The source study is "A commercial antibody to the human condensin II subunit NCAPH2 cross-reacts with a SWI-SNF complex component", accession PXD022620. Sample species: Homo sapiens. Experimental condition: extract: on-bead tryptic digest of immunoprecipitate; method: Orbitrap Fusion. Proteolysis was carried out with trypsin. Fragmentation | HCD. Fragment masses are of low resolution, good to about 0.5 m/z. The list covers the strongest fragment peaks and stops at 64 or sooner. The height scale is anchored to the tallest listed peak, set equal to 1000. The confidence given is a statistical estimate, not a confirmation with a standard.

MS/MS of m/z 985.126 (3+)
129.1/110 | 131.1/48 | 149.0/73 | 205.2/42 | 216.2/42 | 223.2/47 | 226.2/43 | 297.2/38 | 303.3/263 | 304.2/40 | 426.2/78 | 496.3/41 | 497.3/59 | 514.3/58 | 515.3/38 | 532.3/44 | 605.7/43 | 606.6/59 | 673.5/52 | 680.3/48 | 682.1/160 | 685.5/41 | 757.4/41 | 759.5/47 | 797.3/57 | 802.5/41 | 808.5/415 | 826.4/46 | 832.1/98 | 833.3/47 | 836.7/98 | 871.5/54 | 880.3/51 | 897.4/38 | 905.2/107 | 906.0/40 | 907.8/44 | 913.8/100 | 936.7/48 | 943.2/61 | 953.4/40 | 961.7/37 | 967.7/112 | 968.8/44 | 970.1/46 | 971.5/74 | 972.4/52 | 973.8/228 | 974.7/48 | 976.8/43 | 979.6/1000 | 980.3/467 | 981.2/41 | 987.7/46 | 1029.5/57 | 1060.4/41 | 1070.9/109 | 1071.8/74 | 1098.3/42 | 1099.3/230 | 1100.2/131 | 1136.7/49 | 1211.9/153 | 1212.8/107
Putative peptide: QSTGSAPQGPAYHGVNRTDEMLHTDQR [0.90]
Share of listed intensity explained: 25% | Bonds covered: 10 of 26 | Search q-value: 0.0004 | Source protein: AT-rich interactive domain-containing protein 1A (ARID1A, O14497) | Location: 1512-1538 | Protein's organism: Homo sapiens | Neutral mass: 2952.356 Da
Peak annotations:
m/z 303.3: y2+
m/z 1029.5: y8+
m/z 836.7: y14++
m/z 905.2: y15++
m/z 682.1: y17+++
m/z 1070.9: y18++
m/z 1099.3: y19++
m/z 1211.9: y21++
m/z 832.1: y22+++
m/z 913.8: y25+++
m/z 216.2: b2+
m/z 532.3: b6+
m/z 757.4: b8+
m/z 514.3: b6-H2O+